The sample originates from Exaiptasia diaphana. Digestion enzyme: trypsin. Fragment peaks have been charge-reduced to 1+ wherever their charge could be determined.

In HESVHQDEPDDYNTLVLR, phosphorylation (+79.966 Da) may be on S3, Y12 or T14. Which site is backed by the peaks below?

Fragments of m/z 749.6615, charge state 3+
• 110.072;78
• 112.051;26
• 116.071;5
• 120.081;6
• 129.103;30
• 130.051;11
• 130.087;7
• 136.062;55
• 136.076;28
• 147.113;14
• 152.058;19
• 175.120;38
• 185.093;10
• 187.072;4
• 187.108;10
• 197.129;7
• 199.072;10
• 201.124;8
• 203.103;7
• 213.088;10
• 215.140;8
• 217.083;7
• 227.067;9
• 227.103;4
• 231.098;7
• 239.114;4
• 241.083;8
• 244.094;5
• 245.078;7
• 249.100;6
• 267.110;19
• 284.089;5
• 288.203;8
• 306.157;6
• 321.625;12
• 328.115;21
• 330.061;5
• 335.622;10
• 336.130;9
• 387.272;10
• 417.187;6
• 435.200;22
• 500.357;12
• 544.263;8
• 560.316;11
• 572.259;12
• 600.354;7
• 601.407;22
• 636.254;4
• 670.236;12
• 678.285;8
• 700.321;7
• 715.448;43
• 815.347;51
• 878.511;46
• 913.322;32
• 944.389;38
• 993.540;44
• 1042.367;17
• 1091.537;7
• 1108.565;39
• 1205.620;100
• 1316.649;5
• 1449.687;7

S3 is the modified position, so the peptide reads HES(ph)VHQDEPDDYNTLVLR. Compatible with y7 at 878.511, y8 at 993.540 and y10 at 1205.620: S3. Not compatible: Y12. Take y7 at 878.511, y8 at 993.540 and y10 at 1205.620: this evidence fits S3 and not T14.

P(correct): 99%
Interpreted peaks: {"imm(H)": 110.072, "imm(Y)": 136.076, "y1": 175.120, "int PD-CO": 185.093, "int TL-H2O": 197.129, "int PD": 213.088, "int TL": 215.140, "int DE-CO": 217.083, "int DE-H2O": 227.067, "int EP": 227.103, "a2": 239.114, "int QD": 244.094, "int DE": 245.078, "b2-H2O": 249.100, "b2": 267.110, "y2": 288.203, "int PDD": 328.115, "b5++": 335.622, "b3-H3PO4": 336.130, "y3": 387.272, "b4-H3PO4": 435.200, "y4": 500.357, "b5-H3PO4": 572.259, "y5": 601.407, "b11-H3PO4++": 636.254, "b5": 670.236, "b6-H3PO4": 700.321, "y6": 715.448, "b7-H3PO4": 815.347, "y7": 878.511, "b7": 913.322, "b8-H3PO4": 944.389, "y8": 993.540, "b8": 1042.367, "y9-NH3": 1091.537, "y9": 1108.565, "y10": 1205.620, "y11-H2O": 1316.649, "y12": 1449.687}